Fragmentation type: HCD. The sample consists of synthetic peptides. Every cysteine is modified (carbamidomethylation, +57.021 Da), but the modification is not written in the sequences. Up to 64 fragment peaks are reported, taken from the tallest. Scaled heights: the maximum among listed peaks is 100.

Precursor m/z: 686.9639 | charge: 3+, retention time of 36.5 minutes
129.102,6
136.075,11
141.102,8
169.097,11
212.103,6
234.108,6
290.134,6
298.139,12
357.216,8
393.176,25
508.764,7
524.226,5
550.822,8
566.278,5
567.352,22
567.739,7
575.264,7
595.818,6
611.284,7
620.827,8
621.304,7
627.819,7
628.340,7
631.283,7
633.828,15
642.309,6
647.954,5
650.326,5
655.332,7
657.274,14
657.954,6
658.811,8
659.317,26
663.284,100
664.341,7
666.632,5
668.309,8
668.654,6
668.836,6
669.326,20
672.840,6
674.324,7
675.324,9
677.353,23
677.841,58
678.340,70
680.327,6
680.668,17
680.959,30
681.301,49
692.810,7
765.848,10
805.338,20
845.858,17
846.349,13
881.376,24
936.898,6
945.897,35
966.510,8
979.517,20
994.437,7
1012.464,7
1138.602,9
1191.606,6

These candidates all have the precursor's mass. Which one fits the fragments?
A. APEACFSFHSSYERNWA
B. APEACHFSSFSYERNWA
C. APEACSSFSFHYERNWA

Answer A: APEACFSFHSSYERNWA. For the b and y ions, the match counts are 12 for A, 9 for B and 8 for C.

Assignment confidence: secure
Ions assigned: immonium Y (136.075) | a2 (141.102) | b2 (169.097) | b3 (298.139) | b9 2+ (524.226) | b10 2+ (567.739) | y9 2+ (575.264) | y16 3+ (663.284) | y5 (675.324) | parent-H2O 3+ (680.959) | parent-NH3 3+ (681.301) | y12 2+ (765.848) | y13 2+ (845.858) | y14 2+ (881.376) | y15-H2O 2+ (936.898) | y15 2+ (945.897) | y16 2+ (994.437) | y8 (1012.464)